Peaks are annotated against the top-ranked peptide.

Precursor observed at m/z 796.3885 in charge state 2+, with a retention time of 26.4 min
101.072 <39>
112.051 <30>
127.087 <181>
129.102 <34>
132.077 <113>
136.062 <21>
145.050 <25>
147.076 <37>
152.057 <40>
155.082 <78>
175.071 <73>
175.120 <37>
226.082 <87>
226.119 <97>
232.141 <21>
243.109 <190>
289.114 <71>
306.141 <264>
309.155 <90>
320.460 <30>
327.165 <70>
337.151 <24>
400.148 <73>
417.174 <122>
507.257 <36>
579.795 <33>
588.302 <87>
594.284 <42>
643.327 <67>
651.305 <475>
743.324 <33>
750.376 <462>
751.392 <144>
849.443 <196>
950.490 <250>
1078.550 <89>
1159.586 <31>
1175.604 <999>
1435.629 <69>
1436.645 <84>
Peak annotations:
175.120 y1 +R
232.141 y2 +G
507.257 y5 +SST
594.284 y6 +S
651.305 y7 +G
750.376 y8 +V
849.443 y9 +V
950.490 y10 +T
1078.550 y11 +Q
1175.604 y12 +P
588.302 y12^2
175.071 b2 +SS
289.114 b3 +N
417.174 b4 +Q
579.795 y12-NH3^2
643.327 y13-H2O^2
400.148 b4-NH3
147.076 a2
226.119 int. QP
243.109 int. NQ
309.155 int. PQT-H2O
327.165 int. PQT
101.072 Imm-Q
Likeliest peptide: SSNQPQTVVGSSSTGR, probability 99%
Mods: none
Elemental formula: C62H106N22O27
Calculated mass: 1590.7598 Da
Intensity explained: 74%
Cleavages seen: 12 of 15
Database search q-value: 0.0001
Neutral mass: 1590.762 Da

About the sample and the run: Biological source: Drosophila melanogaster. The digest was prepared with trypsin. Acquisition details: instrument Q Exactive, fragmentation HCD.